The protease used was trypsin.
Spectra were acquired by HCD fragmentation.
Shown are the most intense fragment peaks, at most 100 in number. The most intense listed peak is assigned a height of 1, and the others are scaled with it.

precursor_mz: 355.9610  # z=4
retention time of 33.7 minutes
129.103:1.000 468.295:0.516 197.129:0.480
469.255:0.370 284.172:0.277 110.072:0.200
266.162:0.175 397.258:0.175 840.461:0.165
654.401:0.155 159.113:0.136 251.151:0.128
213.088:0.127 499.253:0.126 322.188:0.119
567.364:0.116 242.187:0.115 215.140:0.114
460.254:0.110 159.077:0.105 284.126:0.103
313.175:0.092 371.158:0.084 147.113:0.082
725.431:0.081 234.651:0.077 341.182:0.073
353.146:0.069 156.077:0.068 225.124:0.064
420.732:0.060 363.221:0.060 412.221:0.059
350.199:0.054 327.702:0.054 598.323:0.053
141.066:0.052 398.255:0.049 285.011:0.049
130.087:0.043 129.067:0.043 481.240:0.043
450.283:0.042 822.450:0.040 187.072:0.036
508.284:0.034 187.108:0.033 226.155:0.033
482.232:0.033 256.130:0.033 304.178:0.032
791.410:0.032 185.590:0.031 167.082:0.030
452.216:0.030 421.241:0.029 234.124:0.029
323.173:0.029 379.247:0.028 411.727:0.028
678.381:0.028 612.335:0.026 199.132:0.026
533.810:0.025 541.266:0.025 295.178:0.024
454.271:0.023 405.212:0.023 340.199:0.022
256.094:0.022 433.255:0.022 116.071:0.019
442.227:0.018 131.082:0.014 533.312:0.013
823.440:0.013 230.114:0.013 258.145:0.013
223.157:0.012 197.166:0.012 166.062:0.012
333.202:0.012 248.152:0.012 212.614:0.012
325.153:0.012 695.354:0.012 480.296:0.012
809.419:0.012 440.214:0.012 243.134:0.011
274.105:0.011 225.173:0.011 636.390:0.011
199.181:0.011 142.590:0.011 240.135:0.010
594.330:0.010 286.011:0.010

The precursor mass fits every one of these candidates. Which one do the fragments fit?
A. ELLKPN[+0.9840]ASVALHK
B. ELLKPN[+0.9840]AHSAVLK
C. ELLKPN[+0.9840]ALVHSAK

It is A, ELLKPN[+0.9840]ASVALHK.

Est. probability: 0.99
Peaks accounted for: {"110.07": "immonium H", "129.10": "y1-H2O", "130.09": "y1-NH3", "131.08": "int(AS-CO)", "141.07": "int(AS-H2O)", "142.59": "y2^2+", "147.11": "y1", "159.08": "int(AS)", "159.11": "int(SV-CO)", "187.07": "int(N[+0.9840]A)", "187.11": "int(SV)", "199.13": "y3^2+", "213.09": "int(PN[+0.9840])", "215.14": "a2", "223.16": "int(LH-CO)", "225.12": "b2-H2O", "226.16": "int(KP)", "234.65": "y4^2+", "240.14": "int(ASV-H2O)", "242.19": "int(LK)", "243.13": "b2", "251.15": "int(LH)", "256.09": "int(N[+0.9840]AS-H2O)", "258.15": "int(ASV)", "266.16": "y2-H2O", "274.11": "int(N[+0.9840]AS)", "284.13": "int(PN[+0.9840]A)", "284.17": "y2", "313.18": "y9^3+", "322.19": "int(ALH)", "327.70": "y6^2+", "341.18": "int(KPN[+0.9840])", "363.22": "y7^2+", "371.16": "int(PN[+0.9840]AS)", "379.25": "y3-H2O", "397.26": "y3", "411.73": "y8-H2O^2+", "412.22": "y8-NH3^2+", "420.73": "y8^2+", "450.28": "y4-H2O", "454.27": "int(LKPN[+0.9840])", "460.25": "y9-H2O^2+", "468.30": "y4", "469.26": "y9^2+", "533.31": "y10^2+", "541.27": "int(PN[+0.9840]ASVA)", "567.36": "y5", "636.39": "y6-H2O", "654.40": "y6", "678.38": "b6-H2O", "725.43": "y7", "822.45": "y8-H2O", "823.44": "y8-NH3", "840.46": "y8"}